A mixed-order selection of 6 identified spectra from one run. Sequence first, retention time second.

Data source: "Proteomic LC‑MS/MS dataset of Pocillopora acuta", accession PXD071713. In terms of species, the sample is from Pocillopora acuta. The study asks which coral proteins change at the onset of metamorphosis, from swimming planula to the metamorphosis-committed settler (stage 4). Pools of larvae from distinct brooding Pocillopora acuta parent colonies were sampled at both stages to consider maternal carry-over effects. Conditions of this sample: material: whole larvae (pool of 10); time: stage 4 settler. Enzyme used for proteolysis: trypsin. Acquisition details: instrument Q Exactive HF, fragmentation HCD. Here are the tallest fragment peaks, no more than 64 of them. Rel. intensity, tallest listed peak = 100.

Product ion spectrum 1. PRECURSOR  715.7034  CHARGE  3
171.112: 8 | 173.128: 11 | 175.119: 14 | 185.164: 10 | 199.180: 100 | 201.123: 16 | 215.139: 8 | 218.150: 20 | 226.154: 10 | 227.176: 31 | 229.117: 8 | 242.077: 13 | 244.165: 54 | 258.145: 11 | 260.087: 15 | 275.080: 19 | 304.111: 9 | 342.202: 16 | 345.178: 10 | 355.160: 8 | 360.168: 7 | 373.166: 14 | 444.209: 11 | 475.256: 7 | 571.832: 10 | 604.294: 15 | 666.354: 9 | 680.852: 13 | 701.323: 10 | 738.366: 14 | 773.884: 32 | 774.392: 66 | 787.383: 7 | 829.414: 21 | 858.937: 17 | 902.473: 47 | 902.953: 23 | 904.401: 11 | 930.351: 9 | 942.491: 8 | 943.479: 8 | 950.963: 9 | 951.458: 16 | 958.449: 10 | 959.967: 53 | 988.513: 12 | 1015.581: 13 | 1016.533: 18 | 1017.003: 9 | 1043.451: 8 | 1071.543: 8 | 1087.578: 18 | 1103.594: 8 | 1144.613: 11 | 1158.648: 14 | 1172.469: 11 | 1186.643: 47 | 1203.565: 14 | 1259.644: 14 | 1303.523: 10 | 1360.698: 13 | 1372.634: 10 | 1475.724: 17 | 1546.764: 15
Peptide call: LLDSGLADTDEIKGIEQEAK
Match confidence: 0.99
Fragment matches: 218.150 is y2, 475.256 is y4, 604.294 is y5, 774.392 is y7, 1015.581 is y9, 1144.613 is y10, 1259.644 is y11, 1360.698 is y12, 680.852 is y12 2+, 1475.724 is y13, 738.366 is y13 2+, 1546.764 is y14, 773.884 is y14 2+, 858.937 is y16 2+, 959.967 is y18 2+, 227.176 is b2, 342.202 is b3, 201.123 is y2-NH3, 950.963 is y18-H2O 2+, 951.458 is y18-NH3 2+, 199.180 is a2, 171.112 is int(GL), 229.117 is int(LD), 242.077 is int(DSG-H2O), 258.145 is int(SGL), 260.087 is int(DSG)
Elution time: 32.6 minutes

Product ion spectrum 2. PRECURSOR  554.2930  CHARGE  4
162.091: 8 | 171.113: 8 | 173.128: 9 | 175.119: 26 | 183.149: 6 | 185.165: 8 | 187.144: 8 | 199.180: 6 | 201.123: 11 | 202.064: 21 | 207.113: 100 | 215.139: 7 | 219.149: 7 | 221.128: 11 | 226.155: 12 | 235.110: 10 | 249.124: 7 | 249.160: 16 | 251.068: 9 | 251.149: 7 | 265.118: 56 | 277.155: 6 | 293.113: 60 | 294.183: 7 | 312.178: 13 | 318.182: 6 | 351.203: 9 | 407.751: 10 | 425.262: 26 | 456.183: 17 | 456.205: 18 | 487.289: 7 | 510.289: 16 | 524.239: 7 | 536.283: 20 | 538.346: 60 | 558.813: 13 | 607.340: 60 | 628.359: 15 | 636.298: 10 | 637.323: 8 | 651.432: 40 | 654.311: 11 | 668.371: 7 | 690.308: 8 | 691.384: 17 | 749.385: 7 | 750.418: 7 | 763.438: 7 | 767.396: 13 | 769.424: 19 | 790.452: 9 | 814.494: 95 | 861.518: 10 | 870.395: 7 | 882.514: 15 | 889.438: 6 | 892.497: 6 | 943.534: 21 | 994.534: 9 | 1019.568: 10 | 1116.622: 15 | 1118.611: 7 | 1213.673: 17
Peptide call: SFPKDDPTLPPHLTAFVGFK
Match confidence: 0.99
Fragment matches: 294.183 is y2, 351.203 is y3, 668.371 is y6, 769.424 is y7, 882.514 is y8, 1019.568 is y9, 510.289 is y9 2+, 1116.622 is y10, 558.813 is y10 2+, 1213.673 is y11, 607.340 is y11 2+, 235.110 is b2, 690.308 is b6, 277.155 is y2-NH3, 870.395 is b8-H2O, 207.113 is a2, 318.182 is int(AFV), 456.205 is int(PKDD), 654.311 is int(PKDDPT)
Elution time: 37.9 minutes

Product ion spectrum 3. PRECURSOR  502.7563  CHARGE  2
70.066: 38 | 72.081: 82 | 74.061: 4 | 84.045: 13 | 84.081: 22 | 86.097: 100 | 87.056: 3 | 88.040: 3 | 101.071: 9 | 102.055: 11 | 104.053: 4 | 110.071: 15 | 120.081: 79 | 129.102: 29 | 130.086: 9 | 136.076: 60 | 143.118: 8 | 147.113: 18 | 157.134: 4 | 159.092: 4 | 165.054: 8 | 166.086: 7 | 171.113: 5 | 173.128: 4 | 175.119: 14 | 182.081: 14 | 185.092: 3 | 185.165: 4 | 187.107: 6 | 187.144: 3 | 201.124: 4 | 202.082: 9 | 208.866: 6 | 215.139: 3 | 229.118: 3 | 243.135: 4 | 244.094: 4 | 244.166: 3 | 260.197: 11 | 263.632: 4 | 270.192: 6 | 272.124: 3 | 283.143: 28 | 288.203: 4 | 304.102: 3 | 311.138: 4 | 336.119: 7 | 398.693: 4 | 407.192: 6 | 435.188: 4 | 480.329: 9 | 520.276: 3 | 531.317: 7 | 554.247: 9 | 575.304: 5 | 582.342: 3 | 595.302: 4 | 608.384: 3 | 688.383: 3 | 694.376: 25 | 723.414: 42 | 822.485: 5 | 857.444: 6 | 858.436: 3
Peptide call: FYYGDVLK
Match confidence: 0.99
Fragment matches: 147.113 is y1, 260.197 is y2, 531.317 is y5, 694.376 is y6, 857.444 is y7, 311.138 is b2, 129.102 is y1-H2O, 130.086 is y1-NH3, 283.143 is a2, 272.124 is int(GDV), 336.119 is int(YGD), 435.188 is int(YGDV), 72.081 is Imm-V, 84.081 is Imm-K-NH3, 86.097 is Imm-L/I, 88.040 is Imm-D, 120.081 is Imm-F, 136.076 is Imm-Y
Elution time: 31.3 minutes

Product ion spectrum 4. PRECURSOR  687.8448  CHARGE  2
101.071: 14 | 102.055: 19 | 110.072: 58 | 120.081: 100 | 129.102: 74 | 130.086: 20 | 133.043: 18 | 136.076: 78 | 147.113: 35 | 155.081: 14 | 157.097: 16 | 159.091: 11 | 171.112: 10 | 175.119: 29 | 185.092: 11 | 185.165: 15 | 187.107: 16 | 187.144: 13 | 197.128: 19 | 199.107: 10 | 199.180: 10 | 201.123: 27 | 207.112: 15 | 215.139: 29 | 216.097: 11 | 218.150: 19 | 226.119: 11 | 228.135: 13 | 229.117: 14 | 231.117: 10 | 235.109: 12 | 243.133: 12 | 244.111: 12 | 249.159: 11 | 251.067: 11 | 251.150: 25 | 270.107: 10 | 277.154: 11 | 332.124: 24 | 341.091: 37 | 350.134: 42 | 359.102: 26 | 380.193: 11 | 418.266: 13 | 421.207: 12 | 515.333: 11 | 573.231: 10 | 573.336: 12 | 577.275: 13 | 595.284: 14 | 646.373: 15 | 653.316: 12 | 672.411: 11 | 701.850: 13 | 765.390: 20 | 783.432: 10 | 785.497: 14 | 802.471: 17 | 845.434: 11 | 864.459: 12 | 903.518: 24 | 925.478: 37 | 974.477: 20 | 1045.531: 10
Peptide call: [-17.0265]-QSC[+57.0215]ITGDLVTVAK
Match confidence: 0.90
Fragment matches: 147.113 is y1, 218.150 is y2, 418.266 is y4, 802.471 is y8, 903.518 is y9, 359.102 is b3, 573.231 is b5, 129.102 is y1-H2O, 130.086 is y1-NH3, 201.123 is y2-NH3, 341.091 is b3-H2O, 101.071 is Imm-Q, 133.043 is Imm-C(cam)
Elution time: 35.4 minutes

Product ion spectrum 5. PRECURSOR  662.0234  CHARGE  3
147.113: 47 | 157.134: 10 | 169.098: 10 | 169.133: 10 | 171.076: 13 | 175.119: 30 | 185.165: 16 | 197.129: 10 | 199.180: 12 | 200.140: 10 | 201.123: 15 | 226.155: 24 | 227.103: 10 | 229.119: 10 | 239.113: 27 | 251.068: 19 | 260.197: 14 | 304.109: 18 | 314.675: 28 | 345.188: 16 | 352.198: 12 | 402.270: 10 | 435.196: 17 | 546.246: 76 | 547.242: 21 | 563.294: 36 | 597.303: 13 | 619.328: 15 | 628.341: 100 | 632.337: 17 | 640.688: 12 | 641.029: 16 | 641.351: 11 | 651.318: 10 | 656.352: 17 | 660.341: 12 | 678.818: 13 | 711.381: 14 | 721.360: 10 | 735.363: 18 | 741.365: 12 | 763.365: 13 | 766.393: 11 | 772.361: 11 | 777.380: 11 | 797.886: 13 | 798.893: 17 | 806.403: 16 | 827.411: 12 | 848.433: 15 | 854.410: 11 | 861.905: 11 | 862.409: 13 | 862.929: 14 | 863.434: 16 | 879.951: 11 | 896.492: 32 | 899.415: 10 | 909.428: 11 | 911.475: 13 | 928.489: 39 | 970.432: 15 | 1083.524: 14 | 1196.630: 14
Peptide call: KPAEHPKYEEM[+15.9949]IIAAIK
Match confidence: 0.99
Fragment matches: 147.113 is y1, 260.197 is y2, 402.270 is y4, 1196.630 is y10, 711.381 is y12 2+, 879.951 is y15 2+, 928.489 is y16 2+, 619.328 is y16 3+, 226.155 is b2, 563.294 is b5, 660.341 is b6, 678.818 is b11 2+, 735.363 is b12 2+, 827.411 is b14 2+, 862.929 is b15 2+, 854.410 is b15-NH3 2+, 640.688 is precursor-CH4SO 3+, 656.352 is precursor-NH3 3+, 435.196 is int(PAEH), 863.434 is b15 2+ 13C
Elution time: 26.0 minutes

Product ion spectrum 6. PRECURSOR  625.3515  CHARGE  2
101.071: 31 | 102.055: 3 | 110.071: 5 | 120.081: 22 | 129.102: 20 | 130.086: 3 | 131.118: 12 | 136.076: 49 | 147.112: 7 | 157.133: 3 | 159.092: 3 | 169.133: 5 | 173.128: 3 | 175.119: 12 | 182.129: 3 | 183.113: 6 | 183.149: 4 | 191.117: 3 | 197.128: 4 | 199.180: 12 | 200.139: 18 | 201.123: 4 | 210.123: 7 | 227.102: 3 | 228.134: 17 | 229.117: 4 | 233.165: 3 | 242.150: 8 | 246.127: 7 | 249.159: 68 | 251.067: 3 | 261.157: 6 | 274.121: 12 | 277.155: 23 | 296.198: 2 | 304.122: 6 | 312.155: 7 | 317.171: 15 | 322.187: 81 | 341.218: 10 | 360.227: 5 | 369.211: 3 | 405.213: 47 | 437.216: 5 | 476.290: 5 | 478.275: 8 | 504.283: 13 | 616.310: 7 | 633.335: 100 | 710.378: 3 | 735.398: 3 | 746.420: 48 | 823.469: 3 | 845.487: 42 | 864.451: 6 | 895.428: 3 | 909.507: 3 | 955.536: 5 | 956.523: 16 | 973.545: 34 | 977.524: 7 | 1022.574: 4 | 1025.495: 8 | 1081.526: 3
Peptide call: YIQVIPVDFR
Match confidence: 0.99
Fragment matches: 175.119 is y1, 322.187 is y2, 437.216 is y3, 633.335 is y5, 317.171 is y5 2+, 746.420 is y6, 845.487 is y7, 973.545 is y8, 277.155 is b2, 405.213 is b3, 504.283 is b4, 616.310 is y5-NH3, 955.536 is y8-H2O, 956.523 is y8-NH3, 478.275 is y8-H2O 2+, 249.159 is a2, 169.133 is int(PV-CO), 197.128 is int(PV), 200.139 is int(QV-CO), 228.134 is int(QV), 242.150 is int(IQ), 312.155 is int(PVD), 341.218 is int(IQV), 101.071 is Imm-Q, 120.081 is Imm-F, 136.076 is Imm-Y
Elution time: 39.6 minutes